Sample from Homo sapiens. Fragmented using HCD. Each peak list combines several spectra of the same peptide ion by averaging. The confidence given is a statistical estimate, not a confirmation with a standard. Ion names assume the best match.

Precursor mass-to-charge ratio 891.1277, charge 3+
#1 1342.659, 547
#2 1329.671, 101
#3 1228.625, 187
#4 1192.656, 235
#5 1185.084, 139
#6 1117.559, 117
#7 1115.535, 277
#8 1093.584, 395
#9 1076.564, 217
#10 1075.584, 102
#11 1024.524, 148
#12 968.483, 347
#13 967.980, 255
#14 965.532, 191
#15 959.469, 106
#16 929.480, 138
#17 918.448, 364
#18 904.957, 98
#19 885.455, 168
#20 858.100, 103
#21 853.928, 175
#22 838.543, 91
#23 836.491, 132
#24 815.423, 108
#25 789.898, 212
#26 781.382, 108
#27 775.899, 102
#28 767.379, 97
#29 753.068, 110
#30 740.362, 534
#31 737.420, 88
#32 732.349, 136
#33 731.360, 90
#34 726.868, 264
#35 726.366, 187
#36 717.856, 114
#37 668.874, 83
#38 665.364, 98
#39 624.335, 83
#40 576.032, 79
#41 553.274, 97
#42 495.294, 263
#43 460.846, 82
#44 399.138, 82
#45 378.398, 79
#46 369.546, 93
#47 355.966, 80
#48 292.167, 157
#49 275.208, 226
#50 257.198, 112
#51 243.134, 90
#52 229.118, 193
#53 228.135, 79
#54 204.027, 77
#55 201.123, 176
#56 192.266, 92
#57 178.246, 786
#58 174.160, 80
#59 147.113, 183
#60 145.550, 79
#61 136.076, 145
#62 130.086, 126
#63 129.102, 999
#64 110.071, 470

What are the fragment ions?
110.071: Imm-H; 129.102: y1-H2O+; 130.086: y1-NH3+; 136.076: Imm-Y; 147.113: y1+; 201.123: a2+; 228.135: int. LN; 229.118: b2+; 243.134: int. EL; 257.198: y2-H2O+; 275.208: y2+; 292.167: int. YK; 495.294: y4+; 624.335: y5+; 665.364: y11++; 731.360: b14-H2O++; 737.420: y6+; 740.362: b14++; 781.382: b15-NH3++; 789.898: b15++; 836.491: y7+; 853.928: b16++; 858.100: y23+++; 885.455: p-NH3+++; 918.448: b17++; 959.469: b18-NH3++; 965.532: y8+; 967.980: b18++; 968.483: b10-H2O+; 1024.524: b19++; 1075.584: y9-H2O+; 1076.564: y9-NH3+; 1093.584: y9+; 1115.535: b11+; 1117.559: b21++; 1192.656: y10+; 1228.625: b12+; 1342.659: b13+

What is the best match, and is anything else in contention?
VEADSGRLASELNHVQEVLEGYKK
P(correct): 99%